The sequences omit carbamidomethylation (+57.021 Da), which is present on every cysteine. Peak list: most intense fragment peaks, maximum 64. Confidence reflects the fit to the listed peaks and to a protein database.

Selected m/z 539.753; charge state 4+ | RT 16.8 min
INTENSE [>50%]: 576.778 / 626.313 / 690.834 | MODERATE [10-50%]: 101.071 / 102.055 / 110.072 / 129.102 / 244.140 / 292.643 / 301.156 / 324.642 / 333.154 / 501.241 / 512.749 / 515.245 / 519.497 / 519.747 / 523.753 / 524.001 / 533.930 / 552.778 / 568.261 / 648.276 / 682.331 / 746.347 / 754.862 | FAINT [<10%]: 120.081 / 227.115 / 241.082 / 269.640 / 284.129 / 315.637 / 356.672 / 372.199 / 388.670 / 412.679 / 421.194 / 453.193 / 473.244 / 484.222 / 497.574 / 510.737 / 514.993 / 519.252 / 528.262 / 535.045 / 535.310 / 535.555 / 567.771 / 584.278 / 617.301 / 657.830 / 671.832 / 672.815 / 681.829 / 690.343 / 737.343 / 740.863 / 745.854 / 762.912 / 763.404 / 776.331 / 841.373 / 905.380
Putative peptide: SRQEM[+15.9949]QEVQSSRSGRGGNF
Conf.: 0.90
Molecular formula: C84H138N32O33S
Theoretical neutral mass: 2154.9825 Da
Share of listed intensity explained: 63%
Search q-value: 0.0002
Measured neutral mass: 2154.983 Da
Order not shown by the fragments: S1-R2, S10-F19
Annotation:
* 512.75 = y10^2
* 576.78 = y11^2
* 626.31 = y12^2
* 690.83 = y13^2
* 754.86 = y14^2
* 244.14 = b2
* 372.20 = b3
* 501.24 = b4
* 648.28 = b5
* 324.64 = b5^2
* 776.33 = b6
* 388.67 = b6^2
* 905.38 = b7
* 453.19 = b7^2
* 567.77 = y11-H2O^2
* 568.26 = y11-NH3^2
* 617.30 = y12-H2O^2
* 681.83 = y13-H2O^2
* 745.85 = y14-H2O^2
* 746.35 = y14-NH3^2
* 227.12 = b2-NH3
* 584.28 = b5-CH4SO
* 315.64 = b5-H2O^2
* 841.37 = b7-CH4SO
* 473.24 = a4
* 523.75 = p-CH4SO^4
* 101.07 = immonium Q
* 102.06 = immonium E
* 120.08 = immonium F
* 524.00 = p-CH4SO^4 M+1
* 682.33 = y13-H2O^2 M+1

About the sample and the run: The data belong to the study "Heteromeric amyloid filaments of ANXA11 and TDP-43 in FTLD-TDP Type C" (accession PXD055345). Species sampled: Homo sapiens. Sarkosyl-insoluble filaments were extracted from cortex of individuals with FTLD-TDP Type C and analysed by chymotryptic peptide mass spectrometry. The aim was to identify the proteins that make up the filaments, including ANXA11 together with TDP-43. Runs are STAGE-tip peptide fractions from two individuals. Sample conditions: material: prefrontal cortex, sarkosyl-insoluble filament extract; clinical group: FTLD-TDP type C; extract: sarkosyl-insoluble, chymotrypsin digest; fraction: 4. The protease used was chymotrypsin. Mass spectrometer Q Exactive Plus, fragmentation HCD.